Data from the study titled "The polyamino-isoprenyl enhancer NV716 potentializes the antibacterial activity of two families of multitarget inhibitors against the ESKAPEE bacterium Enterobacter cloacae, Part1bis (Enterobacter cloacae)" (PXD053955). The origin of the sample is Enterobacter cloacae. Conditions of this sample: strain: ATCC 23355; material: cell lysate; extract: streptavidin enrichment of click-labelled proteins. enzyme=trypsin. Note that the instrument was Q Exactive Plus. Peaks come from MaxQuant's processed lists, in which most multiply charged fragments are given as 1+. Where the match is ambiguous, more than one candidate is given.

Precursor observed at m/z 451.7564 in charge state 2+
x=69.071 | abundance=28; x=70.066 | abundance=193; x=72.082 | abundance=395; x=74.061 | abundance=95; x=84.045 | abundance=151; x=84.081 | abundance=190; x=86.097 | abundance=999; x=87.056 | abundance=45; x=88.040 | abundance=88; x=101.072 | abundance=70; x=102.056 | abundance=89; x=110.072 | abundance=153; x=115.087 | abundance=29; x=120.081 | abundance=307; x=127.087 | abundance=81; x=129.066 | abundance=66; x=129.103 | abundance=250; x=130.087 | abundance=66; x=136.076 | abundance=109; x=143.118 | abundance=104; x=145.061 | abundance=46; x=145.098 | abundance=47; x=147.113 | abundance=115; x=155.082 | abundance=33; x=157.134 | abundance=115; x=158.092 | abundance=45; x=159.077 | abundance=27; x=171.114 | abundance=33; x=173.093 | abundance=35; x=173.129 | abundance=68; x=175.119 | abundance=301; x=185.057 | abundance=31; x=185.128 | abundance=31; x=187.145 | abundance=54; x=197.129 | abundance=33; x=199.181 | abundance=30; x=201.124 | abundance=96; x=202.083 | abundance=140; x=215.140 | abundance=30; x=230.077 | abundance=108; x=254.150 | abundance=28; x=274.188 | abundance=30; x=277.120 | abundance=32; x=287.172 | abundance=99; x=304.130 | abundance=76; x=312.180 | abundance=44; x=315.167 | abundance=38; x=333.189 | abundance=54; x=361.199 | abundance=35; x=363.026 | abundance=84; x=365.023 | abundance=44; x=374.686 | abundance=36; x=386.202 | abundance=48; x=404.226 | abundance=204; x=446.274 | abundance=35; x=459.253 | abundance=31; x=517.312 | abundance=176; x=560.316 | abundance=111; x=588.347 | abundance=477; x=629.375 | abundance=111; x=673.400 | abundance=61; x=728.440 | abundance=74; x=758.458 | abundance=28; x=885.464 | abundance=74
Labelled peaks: y(1) at 175.119, y(4) at 404.226, y(5) at 517.312, y(6) at 588.347, y(8) at 758.458, b(2) at 145.061, b(3) at 202.083, b(4) at 315.167, b(5) at 386.202, y(1)-NH3 at 158.092, a(4) at 287.172, imm T at 74.061, imm L/I at 86.097
Best match: SGGIALGATR
Chance of being right: 99%
Modifications: none; Formula: C37H67N13O13; Calculated mass: 901.4981 Da; Intensity explained: 39%; Backbone bonds with an ion: 6 of 9; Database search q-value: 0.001; Neutral mass: 901.498 Da; Termini: one end was not made by the enzyme; Order not fixed by the main ion series: S1-G2, G7-T9